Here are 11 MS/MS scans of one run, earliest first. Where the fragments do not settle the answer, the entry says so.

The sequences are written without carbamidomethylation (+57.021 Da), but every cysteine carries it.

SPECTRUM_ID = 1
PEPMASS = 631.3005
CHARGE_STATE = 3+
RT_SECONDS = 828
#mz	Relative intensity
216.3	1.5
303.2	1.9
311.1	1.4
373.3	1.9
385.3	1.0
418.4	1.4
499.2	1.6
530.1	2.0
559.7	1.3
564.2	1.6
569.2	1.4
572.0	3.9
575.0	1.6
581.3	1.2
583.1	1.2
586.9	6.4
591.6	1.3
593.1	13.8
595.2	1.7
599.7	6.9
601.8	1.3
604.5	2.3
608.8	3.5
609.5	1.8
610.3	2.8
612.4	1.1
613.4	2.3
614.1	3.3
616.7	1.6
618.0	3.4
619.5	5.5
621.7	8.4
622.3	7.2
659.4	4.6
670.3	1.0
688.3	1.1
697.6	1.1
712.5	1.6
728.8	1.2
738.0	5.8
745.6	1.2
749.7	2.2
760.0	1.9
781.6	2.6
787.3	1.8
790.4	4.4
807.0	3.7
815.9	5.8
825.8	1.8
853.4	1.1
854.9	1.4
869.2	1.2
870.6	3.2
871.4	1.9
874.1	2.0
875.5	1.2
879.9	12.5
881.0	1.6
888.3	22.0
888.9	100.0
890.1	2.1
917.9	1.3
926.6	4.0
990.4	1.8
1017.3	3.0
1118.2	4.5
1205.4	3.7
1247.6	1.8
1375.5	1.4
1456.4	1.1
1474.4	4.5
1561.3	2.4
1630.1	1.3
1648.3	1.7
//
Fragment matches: none made
Possible sequences: no reliable match

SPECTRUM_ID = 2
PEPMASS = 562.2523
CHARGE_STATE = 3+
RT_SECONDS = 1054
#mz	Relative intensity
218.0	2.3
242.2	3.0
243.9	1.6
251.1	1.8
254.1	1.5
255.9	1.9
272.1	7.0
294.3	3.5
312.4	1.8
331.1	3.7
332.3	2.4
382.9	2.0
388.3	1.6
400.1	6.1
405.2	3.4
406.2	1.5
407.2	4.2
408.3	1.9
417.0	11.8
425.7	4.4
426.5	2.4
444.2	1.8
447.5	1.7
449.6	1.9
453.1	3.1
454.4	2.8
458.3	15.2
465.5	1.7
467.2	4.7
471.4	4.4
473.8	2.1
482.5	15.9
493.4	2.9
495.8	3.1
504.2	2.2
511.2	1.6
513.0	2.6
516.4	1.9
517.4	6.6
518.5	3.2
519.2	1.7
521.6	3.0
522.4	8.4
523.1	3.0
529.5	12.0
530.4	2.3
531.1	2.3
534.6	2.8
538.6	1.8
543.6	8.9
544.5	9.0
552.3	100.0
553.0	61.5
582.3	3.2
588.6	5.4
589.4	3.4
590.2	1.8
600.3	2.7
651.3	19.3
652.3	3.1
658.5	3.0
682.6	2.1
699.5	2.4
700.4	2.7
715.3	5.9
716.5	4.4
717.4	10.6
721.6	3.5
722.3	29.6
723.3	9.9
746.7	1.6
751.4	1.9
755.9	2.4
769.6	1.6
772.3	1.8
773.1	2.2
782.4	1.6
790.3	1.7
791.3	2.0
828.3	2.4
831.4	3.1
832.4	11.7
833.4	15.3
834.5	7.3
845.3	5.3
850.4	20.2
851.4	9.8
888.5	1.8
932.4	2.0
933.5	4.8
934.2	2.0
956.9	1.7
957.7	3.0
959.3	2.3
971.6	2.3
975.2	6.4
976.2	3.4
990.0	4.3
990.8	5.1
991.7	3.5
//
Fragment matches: none made
Possible sequences: none found

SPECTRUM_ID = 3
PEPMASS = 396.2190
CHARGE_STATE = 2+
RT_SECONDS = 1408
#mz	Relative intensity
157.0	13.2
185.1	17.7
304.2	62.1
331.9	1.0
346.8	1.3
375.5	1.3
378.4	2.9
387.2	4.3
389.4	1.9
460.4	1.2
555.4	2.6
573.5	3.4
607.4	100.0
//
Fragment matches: {"607.4": "y5", "304.2": "y5²⁺", "185.1": "b2", "157.0": "a2", "387.2": "prec-H2O²⁺"}
Possible sequences:
#1 ALPSFEK (confidence 0.50)

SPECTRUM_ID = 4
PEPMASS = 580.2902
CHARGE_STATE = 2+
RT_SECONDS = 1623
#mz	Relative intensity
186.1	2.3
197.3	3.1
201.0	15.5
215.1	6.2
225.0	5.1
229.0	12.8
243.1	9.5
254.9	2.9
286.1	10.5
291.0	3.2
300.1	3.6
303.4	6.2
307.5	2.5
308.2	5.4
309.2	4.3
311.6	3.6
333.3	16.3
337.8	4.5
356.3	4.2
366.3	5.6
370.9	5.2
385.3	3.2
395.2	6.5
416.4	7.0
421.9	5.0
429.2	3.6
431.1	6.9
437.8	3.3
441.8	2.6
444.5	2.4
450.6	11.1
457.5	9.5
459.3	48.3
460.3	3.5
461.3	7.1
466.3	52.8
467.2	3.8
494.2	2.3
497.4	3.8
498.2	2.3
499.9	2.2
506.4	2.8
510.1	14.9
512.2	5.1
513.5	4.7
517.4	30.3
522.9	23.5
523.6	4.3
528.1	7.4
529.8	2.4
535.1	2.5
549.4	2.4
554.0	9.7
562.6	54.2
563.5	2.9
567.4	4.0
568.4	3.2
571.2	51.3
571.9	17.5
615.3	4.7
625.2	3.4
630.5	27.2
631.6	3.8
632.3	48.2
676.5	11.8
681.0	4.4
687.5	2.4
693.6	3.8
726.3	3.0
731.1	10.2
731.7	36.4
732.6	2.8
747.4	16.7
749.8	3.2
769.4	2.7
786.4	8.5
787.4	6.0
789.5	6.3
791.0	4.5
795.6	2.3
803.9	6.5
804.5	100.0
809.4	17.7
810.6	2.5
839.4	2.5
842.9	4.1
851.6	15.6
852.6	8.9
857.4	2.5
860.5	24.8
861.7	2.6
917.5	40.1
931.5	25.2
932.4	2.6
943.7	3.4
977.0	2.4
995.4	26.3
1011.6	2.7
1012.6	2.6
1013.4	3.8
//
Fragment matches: {"333.3": "y2", "461.3": "y3", "632.3": "y5", "747.4": "y6", "804.5": "y7", "917.5": "y8", "459.3": "y8²⁺", "243.1": "b2", "356.3": "b3", "615.3": "y5-NH3", "786.4": "y7-H2O", "395.2": "b4-H2O", "567.4": "b6-H2O", "809.4": "b8-H2O", "215.1": "a2", "385.3": "a4", "571.2": "prec-H2O²⁺", "810.6": "b8-H2O+i"}
Possible sequences:
#1 ELLGDGNQWK (confidence 0.98)
Modifications: none
Molecular formula: C51H78N14O17
Precursor mass error: -0.9 ppm

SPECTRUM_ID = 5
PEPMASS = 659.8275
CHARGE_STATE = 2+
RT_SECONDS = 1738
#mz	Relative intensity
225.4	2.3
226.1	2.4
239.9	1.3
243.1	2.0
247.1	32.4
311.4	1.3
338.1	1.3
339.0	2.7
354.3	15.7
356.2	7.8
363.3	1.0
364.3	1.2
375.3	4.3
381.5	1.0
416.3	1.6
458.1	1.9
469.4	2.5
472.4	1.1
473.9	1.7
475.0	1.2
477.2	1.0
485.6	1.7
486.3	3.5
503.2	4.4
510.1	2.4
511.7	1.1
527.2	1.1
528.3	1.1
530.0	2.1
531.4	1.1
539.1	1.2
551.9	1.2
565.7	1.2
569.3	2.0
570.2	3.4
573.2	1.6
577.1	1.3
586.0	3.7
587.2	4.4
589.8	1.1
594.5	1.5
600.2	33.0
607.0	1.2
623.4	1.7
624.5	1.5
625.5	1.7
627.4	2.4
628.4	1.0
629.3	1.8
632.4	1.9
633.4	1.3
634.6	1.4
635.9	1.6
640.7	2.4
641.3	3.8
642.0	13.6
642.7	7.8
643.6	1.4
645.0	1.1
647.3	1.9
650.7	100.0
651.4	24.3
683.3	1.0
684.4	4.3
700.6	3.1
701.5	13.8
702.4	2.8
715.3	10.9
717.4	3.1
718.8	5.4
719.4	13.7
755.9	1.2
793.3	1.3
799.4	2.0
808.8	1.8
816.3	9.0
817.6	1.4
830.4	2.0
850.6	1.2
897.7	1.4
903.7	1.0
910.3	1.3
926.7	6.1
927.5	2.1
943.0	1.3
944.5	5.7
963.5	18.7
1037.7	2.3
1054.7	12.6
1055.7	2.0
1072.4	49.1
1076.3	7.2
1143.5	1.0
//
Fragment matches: none made
Possible sequences: no reliable match

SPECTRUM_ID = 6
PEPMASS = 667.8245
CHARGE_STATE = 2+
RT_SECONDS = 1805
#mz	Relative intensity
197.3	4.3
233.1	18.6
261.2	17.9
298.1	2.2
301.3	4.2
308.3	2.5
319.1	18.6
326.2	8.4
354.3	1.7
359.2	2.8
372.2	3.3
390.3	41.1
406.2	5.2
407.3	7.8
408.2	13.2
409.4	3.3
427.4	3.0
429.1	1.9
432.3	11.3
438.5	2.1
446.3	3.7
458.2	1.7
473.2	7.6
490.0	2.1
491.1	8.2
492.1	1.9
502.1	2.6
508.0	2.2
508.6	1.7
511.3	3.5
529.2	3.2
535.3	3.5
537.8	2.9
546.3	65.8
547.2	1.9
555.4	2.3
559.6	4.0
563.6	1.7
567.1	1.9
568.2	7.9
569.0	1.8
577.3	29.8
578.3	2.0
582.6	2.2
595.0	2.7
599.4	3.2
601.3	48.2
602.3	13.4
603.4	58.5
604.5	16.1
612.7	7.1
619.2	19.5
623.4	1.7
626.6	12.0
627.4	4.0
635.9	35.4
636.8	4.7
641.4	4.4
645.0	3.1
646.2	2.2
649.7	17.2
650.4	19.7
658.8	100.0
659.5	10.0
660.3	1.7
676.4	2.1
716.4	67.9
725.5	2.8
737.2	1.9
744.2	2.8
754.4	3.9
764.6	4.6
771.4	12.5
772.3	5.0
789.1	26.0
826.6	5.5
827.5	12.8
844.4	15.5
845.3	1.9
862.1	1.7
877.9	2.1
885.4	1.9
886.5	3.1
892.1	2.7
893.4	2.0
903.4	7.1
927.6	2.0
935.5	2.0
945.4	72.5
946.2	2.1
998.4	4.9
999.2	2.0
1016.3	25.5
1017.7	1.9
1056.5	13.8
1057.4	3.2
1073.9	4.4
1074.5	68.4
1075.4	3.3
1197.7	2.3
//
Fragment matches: none made
Possible sequences: no peptide assigned

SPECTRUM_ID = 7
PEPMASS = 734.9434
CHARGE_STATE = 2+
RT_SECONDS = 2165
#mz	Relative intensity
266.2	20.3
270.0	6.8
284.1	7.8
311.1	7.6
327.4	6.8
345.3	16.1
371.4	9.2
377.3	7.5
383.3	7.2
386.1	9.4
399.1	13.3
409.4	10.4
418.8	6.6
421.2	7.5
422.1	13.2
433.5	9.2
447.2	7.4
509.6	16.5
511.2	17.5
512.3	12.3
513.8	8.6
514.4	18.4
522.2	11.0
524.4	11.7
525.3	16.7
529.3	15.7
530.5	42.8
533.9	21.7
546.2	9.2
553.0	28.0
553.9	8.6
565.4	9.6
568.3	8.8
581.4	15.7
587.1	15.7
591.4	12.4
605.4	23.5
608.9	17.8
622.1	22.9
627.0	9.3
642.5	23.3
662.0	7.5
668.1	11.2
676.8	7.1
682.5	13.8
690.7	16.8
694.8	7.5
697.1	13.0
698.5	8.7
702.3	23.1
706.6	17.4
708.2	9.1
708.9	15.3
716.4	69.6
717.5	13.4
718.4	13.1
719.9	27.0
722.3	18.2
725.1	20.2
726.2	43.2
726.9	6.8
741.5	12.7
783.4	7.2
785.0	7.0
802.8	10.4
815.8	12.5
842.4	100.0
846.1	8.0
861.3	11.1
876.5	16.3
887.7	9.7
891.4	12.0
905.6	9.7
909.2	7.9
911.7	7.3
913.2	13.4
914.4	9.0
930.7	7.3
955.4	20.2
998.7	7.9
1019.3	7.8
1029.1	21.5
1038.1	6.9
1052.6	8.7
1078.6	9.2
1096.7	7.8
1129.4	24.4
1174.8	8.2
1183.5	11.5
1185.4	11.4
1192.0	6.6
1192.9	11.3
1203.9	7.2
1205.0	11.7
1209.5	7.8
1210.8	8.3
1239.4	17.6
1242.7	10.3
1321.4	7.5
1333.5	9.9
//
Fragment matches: {"447.2": "y4", "546.2": "y5", "842.4": "y9", "955.4": "y10", "1129.4": "y12", "565.4": "y12²⁺", "1242.7": "y13", "514.4": "b5", "399.1": "a4", "726.2": "prec-H2O²⁺"}
Possible sequences:
#1 ILLSSLPGAAVSNVK (confidence 0.65)

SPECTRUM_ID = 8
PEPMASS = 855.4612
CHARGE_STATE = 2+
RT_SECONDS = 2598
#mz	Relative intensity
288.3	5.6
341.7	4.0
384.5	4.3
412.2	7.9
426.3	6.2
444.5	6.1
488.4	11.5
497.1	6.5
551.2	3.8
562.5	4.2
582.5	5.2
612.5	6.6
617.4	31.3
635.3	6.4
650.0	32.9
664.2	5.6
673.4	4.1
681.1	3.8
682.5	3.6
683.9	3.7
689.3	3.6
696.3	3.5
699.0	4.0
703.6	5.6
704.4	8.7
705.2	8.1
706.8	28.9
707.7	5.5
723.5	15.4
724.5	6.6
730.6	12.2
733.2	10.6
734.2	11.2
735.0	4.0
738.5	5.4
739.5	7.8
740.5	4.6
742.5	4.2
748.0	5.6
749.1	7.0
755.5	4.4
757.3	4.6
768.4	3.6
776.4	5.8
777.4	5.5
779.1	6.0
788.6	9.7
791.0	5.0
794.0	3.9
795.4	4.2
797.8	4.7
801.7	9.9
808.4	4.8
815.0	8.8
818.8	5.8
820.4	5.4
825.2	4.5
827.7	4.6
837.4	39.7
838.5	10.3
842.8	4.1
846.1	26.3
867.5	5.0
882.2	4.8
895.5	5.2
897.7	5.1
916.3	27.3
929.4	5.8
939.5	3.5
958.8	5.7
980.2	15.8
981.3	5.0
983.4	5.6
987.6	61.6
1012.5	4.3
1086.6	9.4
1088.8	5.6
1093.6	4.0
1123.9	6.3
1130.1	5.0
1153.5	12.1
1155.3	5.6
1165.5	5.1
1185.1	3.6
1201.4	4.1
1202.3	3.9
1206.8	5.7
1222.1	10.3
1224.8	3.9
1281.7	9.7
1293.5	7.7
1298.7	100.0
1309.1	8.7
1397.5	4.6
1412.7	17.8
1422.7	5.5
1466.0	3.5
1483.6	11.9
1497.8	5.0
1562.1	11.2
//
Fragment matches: none made
Possible sequences: unidentified

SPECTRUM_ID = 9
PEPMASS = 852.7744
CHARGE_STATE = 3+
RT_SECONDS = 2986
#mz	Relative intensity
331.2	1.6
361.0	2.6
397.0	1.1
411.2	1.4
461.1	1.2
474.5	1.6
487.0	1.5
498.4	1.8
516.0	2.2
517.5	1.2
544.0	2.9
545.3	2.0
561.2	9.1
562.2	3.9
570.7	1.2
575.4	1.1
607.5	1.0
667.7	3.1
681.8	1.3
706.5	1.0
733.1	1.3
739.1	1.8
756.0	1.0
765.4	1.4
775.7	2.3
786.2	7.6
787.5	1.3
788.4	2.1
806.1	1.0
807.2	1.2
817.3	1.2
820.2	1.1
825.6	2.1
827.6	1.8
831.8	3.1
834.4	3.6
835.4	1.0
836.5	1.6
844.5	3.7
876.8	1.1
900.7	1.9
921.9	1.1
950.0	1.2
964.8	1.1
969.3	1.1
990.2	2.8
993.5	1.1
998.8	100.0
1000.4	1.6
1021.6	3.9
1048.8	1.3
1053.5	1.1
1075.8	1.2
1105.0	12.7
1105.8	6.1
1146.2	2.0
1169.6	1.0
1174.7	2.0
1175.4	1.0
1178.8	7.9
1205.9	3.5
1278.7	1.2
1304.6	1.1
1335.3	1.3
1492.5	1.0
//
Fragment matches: {"998.8": "y18²⁺", "1105.0": "y20²⁺", "1178.8": "y21²⁺", "786.2": "y21³⁺", "561.2": "b5", "1205.9": "b22²⁺", "788.4": "b7-NH3", "562.2": "b5+i"}
Possible sequences:
#1 SLM[+15.9949]NVPFITGSDELDALFVKESK (confidence 0.90)
Modifications: oxidation on M3
Molecular formula: C114H182N26O38S
Precursor mass error: +7.2 ppm

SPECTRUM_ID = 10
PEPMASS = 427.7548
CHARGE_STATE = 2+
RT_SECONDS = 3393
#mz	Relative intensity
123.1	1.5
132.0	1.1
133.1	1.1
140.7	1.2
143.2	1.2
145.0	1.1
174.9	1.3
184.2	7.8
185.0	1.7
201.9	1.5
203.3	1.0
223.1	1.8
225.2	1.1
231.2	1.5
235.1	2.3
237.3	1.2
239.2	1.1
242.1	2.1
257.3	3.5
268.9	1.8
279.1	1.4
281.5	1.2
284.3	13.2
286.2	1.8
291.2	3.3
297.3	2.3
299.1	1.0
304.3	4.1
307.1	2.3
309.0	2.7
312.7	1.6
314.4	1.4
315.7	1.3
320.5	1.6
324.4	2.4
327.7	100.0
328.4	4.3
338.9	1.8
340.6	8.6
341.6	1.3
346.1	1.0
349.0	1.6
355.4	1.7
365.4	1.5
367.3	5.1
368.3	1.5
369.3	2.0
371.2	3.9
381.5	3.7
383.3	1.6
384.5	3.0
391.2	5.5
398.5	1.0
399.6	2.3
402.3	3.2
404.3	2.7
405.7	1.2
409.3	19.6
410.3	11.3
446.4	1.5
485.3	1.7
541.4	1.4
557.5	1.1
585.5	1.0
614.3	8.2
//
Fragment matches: none made
Possible sequences: none found

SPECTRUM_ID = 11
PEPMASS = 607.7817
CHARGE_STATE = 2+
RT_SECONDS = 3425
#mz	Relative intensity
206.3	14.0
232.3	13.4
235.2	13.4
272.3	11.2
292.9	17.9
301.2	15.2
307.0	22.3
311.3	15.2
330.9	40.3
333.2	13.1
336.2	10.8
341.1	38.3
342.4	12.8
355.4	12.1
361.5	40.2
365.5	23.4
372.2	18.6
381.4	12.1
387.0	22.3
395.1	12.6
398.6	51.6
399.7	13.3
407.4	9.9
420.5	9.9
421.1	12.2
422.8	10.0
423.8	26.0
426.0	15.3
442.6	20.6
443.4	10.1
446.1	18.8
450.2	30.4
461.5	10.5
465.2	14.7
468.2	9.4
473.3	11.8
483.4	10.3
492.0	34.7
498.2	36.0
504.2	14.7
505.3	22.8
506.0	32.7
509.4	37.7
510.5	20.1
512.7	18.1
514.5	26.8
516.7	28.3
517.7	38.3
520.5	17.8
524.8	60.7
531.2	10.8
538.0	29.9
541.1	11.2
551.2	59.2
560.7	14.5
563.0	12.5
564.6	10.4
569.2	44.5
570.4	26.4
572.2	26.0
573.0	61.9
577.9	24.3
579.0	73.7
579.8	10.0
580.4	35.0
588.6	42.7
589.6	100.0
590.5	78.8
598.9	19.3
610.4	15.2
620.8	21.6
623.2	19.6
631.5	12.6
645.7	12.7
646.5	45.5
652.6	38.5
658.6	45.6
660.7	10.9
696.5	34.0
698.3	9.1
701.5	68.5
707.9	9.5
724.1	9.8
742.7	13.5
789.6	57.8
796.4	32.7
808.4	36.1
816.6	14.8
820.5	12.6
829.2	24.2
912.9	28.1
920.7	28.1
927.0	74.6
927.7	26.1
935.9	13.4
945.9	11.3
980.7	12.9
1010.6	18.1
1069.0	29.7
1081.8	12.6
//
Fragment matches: none made
Possible sequences: unknown

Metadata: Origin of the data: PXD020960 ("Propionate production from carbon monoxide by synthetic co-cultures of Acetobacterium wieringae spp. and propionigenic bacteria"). Organisms in this study: Acetobacterium wieringae and Anaerotignum neopropionicum DSM 3847. Experimental condition: strain: Acetobacterium wieringae strain JM + Anaerotignum neopropionicum DSM 3847; material: cell pellet; treatment: carbon monoxide with 20 mM acetate; medium: basal medium with 1 mM formate, 0.1 g/L yeast extract, 20 mM acetate, CO/N2/CO2 (50:30:20) headspace; time: day 15; extract: SDS lysate, in-gel trypsin digest; fraction: gel slice 2. The proteins underwent trypsin digestion. The instrument in this experiment was LTQ Orbitrap; ions were fragmented by CID. MS2 resolution: low (0.5 m/z tolerance).